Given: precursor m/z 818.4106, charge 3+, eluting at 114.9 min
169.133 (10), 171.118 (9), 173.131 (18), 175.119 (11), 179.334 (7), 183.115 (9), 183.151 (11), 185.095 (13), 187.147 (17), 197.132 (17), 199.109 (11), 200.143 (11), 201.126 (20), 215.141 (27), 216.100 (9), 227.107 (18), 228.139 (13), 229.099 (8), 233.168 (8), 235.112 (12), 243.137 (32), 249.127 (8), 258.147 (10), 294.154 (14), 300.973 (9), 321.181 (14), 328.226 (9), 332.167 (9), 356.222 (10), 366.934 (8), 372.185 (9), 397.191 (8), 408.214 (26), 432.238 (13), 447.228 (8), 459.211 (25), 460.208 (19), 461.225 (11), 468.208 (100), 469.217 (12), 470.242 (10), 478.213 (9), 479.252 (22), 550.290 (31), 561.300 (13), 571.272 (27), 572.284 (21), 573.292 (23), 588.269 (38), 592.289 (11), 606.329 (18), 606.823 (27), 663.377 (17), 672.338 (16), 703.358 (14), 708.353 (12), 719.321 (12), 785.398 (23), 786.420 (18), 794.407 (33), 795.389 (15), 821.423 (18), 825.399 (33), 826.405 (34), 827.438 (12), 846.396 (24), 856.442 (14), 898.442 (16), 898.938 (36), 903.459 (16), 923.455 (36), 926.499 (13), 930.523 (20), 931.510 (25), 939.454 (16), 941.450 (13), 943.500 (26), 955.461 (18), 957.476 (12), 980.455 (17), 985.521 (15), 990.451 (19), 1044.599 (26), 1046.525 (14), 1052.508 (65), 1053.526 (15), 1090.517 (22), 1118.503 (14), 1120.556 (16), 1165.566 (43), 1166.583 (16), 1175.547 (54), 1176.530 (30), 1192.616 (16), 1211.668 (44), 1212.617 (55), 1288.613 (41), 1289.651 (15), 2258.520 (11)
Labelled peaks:
* 321.181 = y3 +SSK
* 408.214 = y4 +S
* 479.252 = y5 +A
* 550.290 = y6 +A
* 663.377 = y7 +L
* 794.407 = y8 +M
* 923.455 = y9 +E
* 1052.508 = y10 +E
* 1165.566 = y11 +L
* 468.208 = b4
* 846.396 = b8
* 990.451 = b10 +GS
* 1118.503 = b11 +Q
* 1175.547 = b12 +G
* 588.269 = b12²⁺
* 1288.613 = b13 +L
* 795.389 = y16-H2O²⁺
* 1090.517 = a11
* 356.222 = internal LLE
Candidate: C[Pyro-carbamidomethyl]PARPPPSGSQGLLEEMLAASSSK
Reliability: favoured
Observed mass: 2452.210 Da

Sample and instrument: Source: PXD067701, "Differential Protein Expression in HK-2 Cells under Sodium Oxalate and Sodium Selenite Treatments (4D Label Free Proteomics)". Material from Homo sapiens was analysed. Experimental condition: strain: HK-2; material: cells. Enzyme used for proteolysis: trypsin. Recorded with HCD fragmentation (instrument: Q Exactive).